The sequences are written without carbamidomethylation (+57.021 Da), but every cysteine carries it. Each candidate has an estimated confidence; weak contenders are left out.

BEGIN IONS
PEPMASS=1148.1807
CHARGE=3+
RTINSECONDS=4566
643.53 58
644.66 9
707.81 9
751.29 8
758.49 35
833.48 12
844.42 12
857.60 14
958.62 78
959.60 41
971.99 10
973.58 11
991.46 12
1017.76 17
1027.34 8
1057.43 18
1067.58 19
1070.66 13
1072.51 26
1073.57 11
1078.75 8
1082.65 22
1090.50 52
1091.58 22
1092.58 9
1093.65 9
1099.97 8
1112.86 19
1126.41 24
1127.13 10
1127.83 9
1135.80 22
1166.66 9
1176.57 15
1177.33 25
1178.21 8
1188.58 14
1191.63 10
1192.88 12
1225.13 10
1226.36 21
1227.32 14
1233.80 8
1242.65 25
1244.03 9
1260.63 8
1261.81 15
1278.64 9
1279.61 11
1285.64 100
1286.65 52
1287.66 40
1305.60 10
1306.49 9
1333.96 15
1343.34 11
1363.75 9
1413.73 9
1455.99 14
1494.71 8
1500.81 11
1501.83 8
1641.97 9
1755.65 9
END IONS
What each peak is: 643.53 -> y5, 758.49 -> y6 +D, 857.60 -> y7 +V, 958.62 -> y8 +T, 1057.43 -> y9 +V, 1188.58 -> y10 +M, 1285.64 -> y11 +P, 1413.73 -> y12 +Q, 1500.81 -> y13 +S, 1082.65 -> y18^2, 1126.41 -> y19^2 +S, 1176.57 -> y20^2 +T, 1226.36 -> y21^2 +V, 1261.81 -> y22^2 +A, 1305.60 -> y23^2 +S, 833.48 -> b9, 991.46 -> b11 +SA, 1090.50 -> b12 +V, 1191.63 -> b13 +T, 1278.64 -> b14 +S, 1755.65 -> b18, 1127.83 -> b22^2, 1242.65 -> b24^2 +MV, 1072.51 -> b12-18, 1260.63 -> b14-18, 1233.80 -> b24-18^2, 1455.99 -> y25^2 or b28-18^2, 644.66 -> y5 iso1, 959.60 -> y8 iso1, 1073.57 -> b12-18 iso1, 1091.58 -> b12 iso1, 1286.65 -> y11 iso1, 1501.83 -> y13 iso1
Hits:
  SDGGSGADWSAVTSSQFDWSQPMVTVDEEPLR with an M+1 precursor	strong
PTMs: none; Elemental formula: C147H217N39O55S; Protein: DmX-like protein 2 (Dmxl2, Q8BPN8); Residues: 1943-1974; Measured neutral mass: 3441.520 Da (M+1 peak); Residues whose order the peaks leave open: S1-W9, S15-D18, E28-R32

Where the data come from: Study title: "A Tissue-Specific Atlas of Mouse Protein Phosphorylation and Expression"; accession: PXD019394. Material from Mus musculus was analysed. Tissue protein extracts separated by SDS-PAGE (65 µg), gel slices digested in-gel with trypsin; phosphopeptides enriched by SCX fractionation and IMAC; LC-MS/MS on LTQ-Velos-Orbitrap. The sample: run type: fraction series; material: brain; extract: whole proteome, in-gel tryptic digest; fraction: 2. Proteolytic enzyme: trypsin. The method of fragmentation was CID. Fragment tolerance: 0.5 m/z.